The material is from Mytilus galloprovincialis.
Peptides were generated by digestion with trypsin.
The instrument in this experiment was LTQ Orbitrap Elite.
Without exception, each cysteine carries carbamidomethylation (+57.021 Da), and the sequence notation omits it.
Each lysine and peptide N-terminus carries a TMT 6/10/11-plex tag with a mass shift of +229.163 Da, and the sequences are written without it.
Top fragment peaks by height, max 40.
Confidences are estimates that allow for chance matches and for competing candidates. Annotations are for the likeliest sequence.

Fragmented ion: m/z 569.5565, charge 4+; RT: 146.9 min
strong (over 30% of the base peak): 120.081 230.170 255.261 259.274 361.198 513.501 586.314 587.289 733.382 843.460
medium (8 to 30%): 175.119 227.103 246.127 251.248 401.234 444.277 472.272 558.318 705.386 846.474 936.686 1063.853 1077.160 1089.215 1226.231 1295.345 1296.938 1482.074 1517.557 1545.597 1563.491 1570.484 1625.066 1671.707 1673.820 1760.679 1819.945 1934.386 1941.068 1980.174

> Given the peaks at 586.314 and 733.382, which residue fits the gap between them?
The separation is 147.068, consistent with phenylalanine (F) at residue mass 147.068.

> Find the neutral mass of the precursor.
Computed: 2274.197 Da. Method: (m/z − 1.00728) × 4.

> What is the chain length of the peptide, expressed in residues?
The peptide has 16 residues.

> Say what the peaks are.
175.119: y1+, 361.198: y2+, 587.289: y4+, 401.234: b3+, 472.272: b4+, 586.314: b5+, 733.382: b6+, 846.474: b7+, 444.277: a4+, 558.318: a5+, 705.386: a6+, 120.081: imm F, 230.170: whole tag

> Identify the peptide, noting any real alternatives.
GGGANFLCLPKDPEWR, almost certain, 99%

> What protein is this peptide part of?
Short-chain collagen C4-like (MGAL_10B013661, A0A8B6FC70), residues 101 to 116 (shared; other genes: 1).

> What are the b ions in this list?
b3, b4, b5, b6 and b7.